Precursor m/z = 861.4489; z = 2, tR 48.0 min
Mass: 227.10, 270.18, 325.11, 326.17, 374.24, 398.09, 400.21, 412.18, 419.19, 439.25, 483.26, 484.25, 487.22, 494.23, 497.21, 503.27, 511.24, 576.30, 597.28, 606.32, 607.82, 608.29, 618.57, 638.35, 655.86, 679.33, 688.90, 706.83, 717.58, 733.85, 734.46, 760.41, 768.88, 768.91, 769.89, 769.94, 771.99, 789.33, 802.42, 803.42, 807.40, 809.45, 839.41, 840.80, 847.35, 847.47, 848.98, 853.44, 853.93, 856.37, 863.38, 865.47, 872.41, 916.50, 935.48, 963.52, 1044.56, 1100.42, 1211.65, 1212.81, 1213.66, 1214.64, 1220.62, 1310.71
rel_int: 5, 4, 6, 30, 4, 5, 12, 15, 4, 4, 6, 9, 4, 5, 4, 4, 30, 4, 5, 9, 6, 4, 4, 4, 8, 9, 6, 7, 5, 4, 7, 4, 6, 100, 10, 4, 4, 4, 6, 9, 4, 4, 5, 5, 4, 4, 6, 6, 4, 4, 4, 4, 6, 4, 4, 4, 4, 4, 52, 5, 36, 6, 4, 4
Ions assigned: y4 at 374.24, y5 +E at 503.27, y8 +LDA at 802.42, y12 at 1211.65, y12²⁺ at 606.32, y13 +V at 1310.71, y13²⁺ at 655.86, y15²⁺ +PE at 768.91, b4 at 412.18, b5 +V at 511.24, b6 +P at 608.29, b7 +A at 679.33, b8 +Q at 807.40, y15-NH3²⁺ at 760.41, b5-NH3 at 494.23, a5 at 483.26, internal PE at 227.10, internal PEV at 326.17
Top candidate: GQPEVPAQLLDAEGAVK (0.99)
Elemental formula: C75H124N20O26 | Error: -9.5 ppm | Cleavages seen: 9 of 16 | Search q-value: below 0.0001

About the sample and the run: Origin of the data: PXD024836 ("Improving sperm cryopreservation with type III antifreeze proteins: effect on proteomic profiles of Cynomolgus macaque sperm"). Recorded for this sample: organism: Macaca fascicularis; material: sperm. Digestion protease: trypsin. Spectrometer: timsTOF Pro.